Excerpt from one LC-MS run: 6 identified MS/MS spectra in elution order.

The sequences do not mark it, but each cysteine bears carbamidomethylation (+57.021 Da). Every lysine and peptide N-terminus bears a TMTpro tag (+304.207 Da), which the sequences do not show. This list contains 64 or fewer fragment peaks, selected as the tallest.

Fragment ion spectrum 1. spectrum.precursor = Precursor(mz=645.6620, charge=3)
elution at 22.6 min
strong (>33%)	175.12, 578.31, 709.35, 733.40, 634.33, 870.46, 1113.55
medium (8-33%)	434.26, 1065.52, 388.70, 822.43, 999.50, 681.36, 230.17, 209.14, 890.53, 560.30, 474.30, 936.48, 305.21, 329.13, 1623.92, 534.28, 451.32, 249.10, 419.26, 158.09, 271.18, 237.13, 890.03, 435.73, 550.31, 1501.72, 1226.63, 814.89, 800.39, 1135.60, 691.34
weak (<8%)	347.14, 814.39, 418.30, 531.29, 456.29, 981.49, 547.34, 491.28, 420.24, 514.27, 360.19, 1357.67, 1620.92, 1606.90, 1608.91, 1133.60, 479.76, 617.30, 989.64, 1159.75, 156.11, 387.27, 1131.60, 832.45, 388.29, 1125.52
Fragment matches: 158.09 -> y1-NH3 | 175.12 -> y1 | 209.14 -> internal HV-CO | 237.13 -> internal HV | 271.18 -> y2-NH3 | 305.21 -> intact tag | 329.13 -> internal VCS-H2O | 347.14 -> internal VCS | 387.27 -> y3 | 434.26 -> b1 | 435.73 -> y7^2+ | 456.29 -> y4-H2O | 474.30 -> y4 | 491.28 -> b2 | 550.31 -> a3 | 560.30 -> b3-H2O | 578.31 -> b3 | 617.30 -> y5-NH3 | 634.33 -> y5 | 681.36 -> a4 | 691.34 -> b4-H2O | 709.35 -> b4 | 733.40 -> y6 | 822.43 -> b5 | 870.46 -> y7 | 936.48 -> b6 | 981.49 -> y8-H2O | 999.50 -> y8 | 1065.52 -> b7 | 1113.55 -> y9 | 1226.63 -> y10 | 1357.67 -> y11 | 1501.72 -> y13
Proposed peptides: {"EGSMLNEHVCSVIR": "99%"}

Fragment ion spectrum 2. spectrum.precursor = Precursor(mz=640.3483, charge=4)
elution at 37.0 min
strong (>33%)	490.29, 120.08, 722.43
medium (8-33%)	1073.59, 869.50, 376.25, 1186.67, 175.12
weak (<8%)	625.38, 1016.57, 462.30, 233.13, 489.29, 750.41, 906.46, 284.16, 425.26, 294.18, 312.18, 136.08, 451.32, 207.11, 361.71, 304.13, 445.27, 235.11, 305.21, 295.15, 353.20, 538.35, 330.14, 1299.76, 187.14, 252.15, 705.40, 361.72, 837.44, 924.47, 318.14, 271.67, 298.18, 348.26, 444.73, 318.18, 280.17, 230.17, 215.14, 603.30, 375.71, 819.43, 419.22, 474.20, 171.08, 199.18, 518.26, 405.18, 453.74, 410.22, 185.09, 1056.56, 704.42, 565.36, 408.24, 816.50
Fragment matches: 120.08 -> F immonium | 136.08 -> Y immonium | 175.12 -> y1 | 185.09 -> internal PS | 187.14 -> internal TL-CO | 207.11 -> internal SF-CO | 215.14 -> internal TL | 235.11 -> internal SF | 280.17 -> internal PSI-H2O | 295.15 -> y2-NH3 | 298.18 -> internal PSI | 305.21 -> intact tag | 312.18 -> y2 | 318.18 -> internal LGF | 348.26 -> a1 | 361.72 -> y6^2+ | 376.25 -> b1 | 408.24 -> y3-NH3 | 425.26 -> y3 | 462.30 -> a2 | 490.29 -> b2 | 538.35 -> y4 | 625.38 -> y5 | 704.42 -> y6-H2O | 705.40 -> y6-NH3 | 722.43 -> y6 | 750.41 -> b4 | 819.43 -> b5-H2O | 837.44 -> b5 | 869.50 -> y7 | 906.46 -> b6-H2O | 924.47 -> b6 | 1016.57 -> y8 | 1056.56 -> y9-NH3 | 1073.59 -> y9 | 1186.67 -> y10 | 1299.76 -> y11
Proposed peptides: {"ANPYSSFSTLLGFFPSIIHR": "99%"}

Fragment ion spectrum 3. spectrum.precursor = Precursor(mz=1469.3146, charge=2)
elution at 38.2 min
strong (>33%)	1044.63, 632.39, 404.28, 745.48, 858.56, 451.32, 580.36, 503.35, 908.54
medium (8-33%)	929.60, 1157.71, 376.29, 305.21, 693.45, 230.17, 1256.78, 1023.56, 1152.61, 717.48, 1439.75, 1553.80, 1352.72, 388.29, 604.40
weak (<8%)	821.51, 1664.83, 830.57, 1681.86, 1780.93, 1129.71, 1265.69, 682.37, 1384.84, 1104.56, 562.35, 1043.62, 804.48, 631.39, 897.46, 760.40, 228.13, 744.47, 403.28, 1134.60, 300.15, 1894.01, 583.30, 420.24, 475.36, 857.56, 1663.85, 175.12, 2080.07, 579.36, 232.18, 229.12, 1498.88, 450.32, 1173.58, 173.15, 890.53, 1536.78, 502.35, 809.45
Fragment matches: 228.13 -> internal VQ | 229.12 -> internal VE | 300.15 -> internal LAD | 305.21 -> intact tag | 376.29 -> a1 | 404.28 -> b1 | 451.32 -> y1 | 475.36 -> a2 | 503.35 -> b2 | 562.35 -> y2-H2O | 580.36 -> y2 | 604.40 -> a3 | 632.39 -> b3 | 693.45 -> y3 | 717.48 -> a4 | 745.48 -> b4 | 804.48 -> y4-NH3 | 821.51 -> y4 | 830.57 -> a5 | 858.56 -> b5 | 890.53 -> y5-H2O | 908.54 -> y5 | 929.60 -> b6 | 1023.56 -> y6 | 1044.63 -> b7 | 1129.71 -> a8 | 1134.60 -> y7-H2O | 1152.61 -> y7 | 1157.71 -> b8 | 1256.78 -> b9 | 1265.69 -> y8 | 1352.72 -> y9 | 1384.84 -> b10 | 1439.75 -> y10 | 1498.88 -> b11 | 1536.78 -> y11-NH3 | 1553.80 -> y11 | 1663.85 -> y12-H2O | 1664.83 -> y12-NH3 | 1681.86 -> y12 | 1780.93 -> y13 | 1894.01 -> y14 | 2080.07 -> y16
Proposed peptides: {"VVELLADIVQNSSLEDSQIEK": "99%"}

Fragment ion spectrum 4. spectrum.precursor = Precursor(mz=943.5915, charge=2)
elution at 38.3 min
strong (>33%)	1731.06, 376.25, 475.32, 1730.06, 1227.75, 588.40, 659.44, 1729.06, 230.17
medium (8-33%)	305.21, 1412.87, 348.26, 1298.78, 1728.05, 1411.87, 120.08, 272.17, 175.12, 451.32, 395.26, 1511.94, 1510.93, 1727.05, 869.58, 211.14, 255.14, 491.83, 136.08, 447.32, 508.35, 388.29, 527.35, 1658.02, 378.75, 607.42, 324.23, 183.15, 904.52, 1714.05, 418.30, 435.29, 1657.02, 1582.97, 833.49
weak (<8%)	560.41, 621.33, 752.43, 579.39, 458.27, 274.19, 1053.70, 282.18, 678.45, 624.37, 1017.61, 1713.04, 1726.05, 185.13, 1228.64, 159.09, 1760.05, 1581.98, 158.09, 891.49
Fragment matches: 136.08 -> Y immonium | 158.09 -> y1-NH3 | 175.12 -> y1 | 183.15 -> internal PL-CO | 185.13 -> internal LA | 211.14 -> internal PL | 255.14 -> y2-NH3 | 272.17 -> y2 | 282.18 -> internal LAP | 305.21 -> intact tag | 324.23 -> internal PLI | 348.26 -> a1 | 376.25 -> b1 | 395.26 -> internal LAPL | 447.32 -> a2 | 458.27 -> y4 | 475.32 -> b2 | 508.35 -> internal PLIAL | 560.41 -> a3 | 588.40 -> b3 | 607.42 -> internal PLIALV | 621.33 -> y5 | 659.44 -> b4 | 833.49 -> y7 | 869.58 -> b6 | 904.52 -> y8 | 1017.61 -> y9 | 1053.70 -> b8 | 1227.75 -> y11 | 1298.78 -> y12 | 1411.87 -> y13 | 1412.87 -> y13 isotope | 1510.93 -> y14 | 1511.94 -> y14 isotope
Proposed peptides: {"AVLAPLIALVYSVPR": "99%"}

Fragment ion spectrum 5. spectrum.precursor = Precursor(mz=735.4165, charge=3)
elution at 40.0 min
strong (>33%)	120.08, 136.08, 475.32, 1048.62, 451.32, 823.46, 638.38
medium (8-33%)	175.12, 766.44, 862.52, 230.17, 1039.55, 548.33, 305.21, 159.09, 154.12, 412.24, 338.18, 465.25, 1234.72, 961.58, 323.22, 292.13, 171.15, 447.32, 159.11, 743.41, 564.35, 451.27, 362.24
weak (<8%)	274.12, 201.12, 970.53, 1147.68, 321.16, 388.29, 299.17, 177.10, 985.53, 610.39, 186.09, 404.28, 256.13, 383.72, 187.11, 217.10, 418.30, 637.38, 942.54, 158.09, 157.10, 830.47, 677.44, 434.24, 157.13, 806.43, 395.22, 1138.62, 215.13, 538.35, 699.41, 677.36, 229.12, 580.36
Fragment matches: 120.08 -> F immonium | 136.08 -> Y immonium | 158.09 -> y1-NH3 | 159.11 -> internal SV-CO | 175.12 -> y1 | 186.09 -> internal QG | 187.11 -> internal SV | 292.13 -> internal YQ | 299.17 -> internal QGI | 305.21 -> intact tag | 321.16 -> y2-NH3 | 338.18 -> y2 | 362.24 -> b1 | 434.24 -> y3-NH3 | 447.32 -> a2 | 451.27 -> y3 | 475.32 -> b2 | 564.35 -> y4 | 610.39 -> a3 | 638.38 -> b3 | 677.44 -> y5 | 766.44 -> b4 | 806.43 -> b5-NH3 | 823.46 -> b5 | 862.52 -> y7 | 942.54 -> a6 | 961.58 -> y8 | 970.53 -> b6 | 1039.55 -> b7-H2O | 1048.62 -> y9 | 1138.62 -> b8-H2O | 1147.68 -> y10 | 1234.72 -> y11
Proposed peptides: {"GLYQGFSVSVQGIIIYR": "99%"}

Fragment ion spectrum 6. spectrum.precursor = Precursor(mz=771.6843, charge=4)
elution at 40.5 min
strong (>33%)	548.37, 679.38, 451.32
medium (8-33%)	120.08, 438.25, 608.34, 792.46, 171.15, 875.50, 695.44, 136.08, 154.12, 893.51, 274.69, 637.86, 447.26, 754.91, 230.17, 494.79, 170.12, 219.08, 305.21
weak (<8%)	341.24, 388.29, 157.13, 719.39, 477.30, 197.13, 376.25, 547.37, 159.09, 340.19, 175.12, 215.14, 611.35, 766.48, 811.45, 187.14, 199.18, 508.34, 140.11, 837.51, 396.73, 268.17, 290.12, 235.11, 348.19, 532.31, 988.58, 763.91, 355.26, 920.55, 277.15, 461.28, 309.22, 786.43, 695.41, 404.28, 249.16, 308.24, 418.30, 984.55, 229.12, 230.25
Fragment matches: 120.08 -> F immonium | 136.08 -> Y immonium | 187.14 -> internal LT-CO | 197.13 -> internal LT-H2O | 215.14 -> internal LT | 219.08 -> internal AM(+15.99) | 235.11 -> internal AY | 249.16 -> internal IY-CO | 274.69 -> y2^2+ | 277.15 -> internal IY | 290.12 -> internal AM(+15.99)A | 305.21 -> intact tag | 348.19 -> internal YAI | 376.25 -> b1 | 451.32 -> y1 | 461.28 -> internal AIYL | 477.30 -> b2 | 548.37 -> y2 | 608.34 -> b3 | 679.38 -> b4 | 695.44 -> y3 | 766.48 -> y4 | 792.46 -> b5 | 837.51 -> y5 | 875.50 -> b6-H2O | 893.51 -> b6 | 920.55 -> y6-CH4SO | 984.55 -> y6 | 988.58 -> b7-H2O
Proposed peptides: {"ATMALTLGGTAYAIYLLAM(+15.99)AAFPK": "99%"}

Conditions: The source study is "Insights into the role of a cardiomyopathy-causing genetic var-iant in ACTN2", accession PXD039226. Species sampled: Mus musculus. Sample conditions: strain: C57BL/6J; material: embryonic heart ventricle; time: embryonic day 15.5; multiplexed genotypes: wild type and homozygous Actn2 p.Met228Thr (6 each). The enzyme used for digestion was trypsin. Recorded on Q Exactive HF.